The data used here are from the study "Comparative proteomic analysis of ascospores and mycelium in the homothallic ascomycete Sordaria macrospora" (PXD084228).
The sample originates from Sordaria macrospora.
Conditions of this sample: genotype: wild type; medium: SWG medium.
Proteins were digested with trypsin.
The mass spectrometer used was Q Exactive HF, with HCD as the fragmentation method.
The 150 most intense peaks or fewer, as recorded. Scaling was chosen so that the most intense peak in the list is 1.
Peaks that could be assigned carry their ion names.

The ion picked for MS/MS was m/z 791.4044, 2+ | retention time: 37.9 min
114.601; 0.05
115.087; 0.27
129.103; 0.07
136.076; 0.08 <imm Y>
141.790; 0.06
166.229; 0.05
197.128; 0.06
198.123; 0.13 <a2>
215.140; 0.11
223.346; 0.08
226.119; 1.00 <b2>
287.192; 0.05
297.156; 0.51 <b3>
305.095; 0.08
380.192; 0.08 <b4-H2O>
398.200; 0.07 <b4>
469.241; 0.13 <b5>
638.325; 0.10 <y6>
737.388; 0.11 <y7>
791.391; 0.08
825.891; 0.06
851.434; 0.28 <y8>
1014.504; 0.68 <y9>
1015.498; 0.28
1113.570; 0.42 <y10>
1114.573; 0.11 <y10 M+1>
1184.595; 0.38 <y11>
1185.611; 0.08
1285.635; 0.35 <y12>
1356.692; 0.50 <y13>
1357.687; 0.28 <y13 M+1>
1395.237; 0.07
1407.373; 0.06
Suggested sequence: PQATAVYNVSSFAAR - very high
PTMs: none | Cleavages seen: 8 of 14 | From protein: Inosine-5'-monophosphate dehydrogenase (SMACR_02848, A0A8S8ZTT4) | Residues: 351-365 | Taxon: Sordaria macrospora | Residues the ladder does not order: P1-Q2, S10-R15